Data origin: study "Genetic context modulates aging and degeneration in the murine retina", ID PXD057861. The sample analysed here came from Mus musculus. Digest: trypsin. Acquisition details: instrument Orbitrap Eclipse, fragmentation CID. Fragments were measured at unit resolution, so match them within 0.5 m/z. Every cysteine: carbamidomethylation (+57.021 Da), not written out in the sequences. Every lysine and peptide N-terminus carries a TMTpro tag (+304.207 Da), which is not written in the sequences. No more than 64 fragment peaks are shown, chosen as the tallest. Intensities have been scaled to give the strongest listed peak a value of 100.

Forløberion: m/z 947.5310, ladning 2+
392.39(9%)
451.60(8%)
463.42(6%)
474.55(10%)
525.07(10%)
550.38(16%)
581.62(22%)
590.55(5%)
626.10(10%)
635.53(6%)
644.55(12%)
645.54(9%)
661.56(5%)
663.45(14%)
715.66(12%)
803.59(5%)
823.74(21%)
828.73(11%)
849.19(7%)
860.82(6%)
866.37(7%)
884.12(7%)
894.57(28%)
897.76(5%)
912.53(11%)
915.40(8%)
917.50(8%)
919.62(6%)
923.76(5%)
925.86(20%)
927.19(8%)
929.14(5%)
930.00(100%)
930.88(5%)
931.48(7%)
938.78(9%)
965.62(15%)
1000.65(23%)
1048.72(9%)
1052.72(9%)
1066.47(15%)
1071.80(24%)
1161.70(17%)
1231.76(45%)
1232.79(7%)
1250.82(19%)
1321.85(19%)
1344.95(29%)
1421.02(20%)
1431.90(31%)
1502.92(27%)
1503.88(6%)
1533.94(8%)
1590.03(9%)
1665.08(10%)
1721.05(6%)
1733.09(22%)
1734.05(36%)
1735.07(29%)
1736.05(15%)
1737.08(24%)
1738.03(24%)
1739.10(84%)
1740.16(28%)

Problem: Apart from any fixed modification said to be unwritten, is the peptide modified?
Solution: No, nothing to report.

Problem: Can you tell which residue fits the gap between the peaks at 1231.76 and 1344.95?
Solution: Gap: 113.19 | Match: leucine or isoleucine (L/I) | Residue mass: 113.08

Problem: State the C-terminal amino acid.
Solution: Residue: arginine (R).

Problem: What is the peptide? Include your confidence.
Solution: SASLCAATLAAVLWR - very strong, 99%

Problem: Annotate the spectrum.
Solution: 1231.76 -> y_11 | 1431.90 -> y_13 | 1344.95 -> y_12 | 894.57 -> b_6 | 1502.92 -> y_14 | 1071.80 -> y_10 | 1000.65 -> y_9 | 823.74 -> b_5 | 1421.02 -> b_12 | 1250.82 -> b_10 | 1321.85 -> b_11 | 1161.70 -> b_9-H2O | 550.38 -> b_3 | 965.62 -> b_7 | 663.45 -> b_4 | 644.55 -> y_5 | 715.66 -> y_6 | 828.73 -> y_7 | 474.55 -> y_3 | 938.78 -> precursor-H2O^2 | 1048.72 -> b_8-H2O | 392.39 -> b_1 | 1533.94 -> b_13 | 635.53 -> a_4 | 1503.88 -> y_14 isotope | 463.42 -> b_2